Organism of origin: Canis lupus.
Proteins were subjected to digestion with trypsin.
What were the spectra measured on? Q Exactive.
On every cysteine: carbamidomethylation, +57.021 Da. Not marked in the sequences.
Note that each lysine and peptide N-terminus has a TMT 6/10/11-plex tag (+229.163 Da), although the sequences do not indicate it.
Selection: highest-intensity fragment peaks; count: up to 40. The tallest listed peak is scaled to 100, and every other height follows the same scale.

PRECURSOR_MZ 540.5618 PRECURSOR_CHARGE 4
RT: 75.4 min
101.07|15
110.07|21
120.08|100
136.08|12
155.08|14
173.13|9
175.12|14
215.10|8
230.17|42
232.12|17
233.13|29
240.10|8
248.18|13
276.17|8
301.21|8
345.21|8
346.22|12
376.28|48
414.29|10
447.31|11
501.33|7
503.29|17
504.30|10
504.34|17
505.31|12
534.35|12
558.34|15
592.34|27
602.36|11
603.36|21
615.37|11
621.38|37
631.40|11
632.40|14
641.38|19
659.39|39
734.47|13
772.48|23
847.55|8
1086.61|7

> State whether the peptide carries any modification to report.
No, there is none to report.

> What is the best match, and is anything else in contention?
ALSGTLFGPPTQQQQK - firm, 99%

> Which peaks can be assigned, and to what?
imm(F) (120.08), y1+ (376.28), whole tag (230.17), b5+ (659.39), y8++ (592.34), b6+ (772.48), b5-H2O+ (641.38), imm(Q) (101.07), b4+ (558.34), y3+ (632.40), int. GP (155.08), y3-NH3+ (615.37), a5+ (631.40), b2+ (414.29), b1+ (301.21), b3+ (501.33), y7+ (1086.61)

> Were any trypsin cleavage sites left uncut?
None.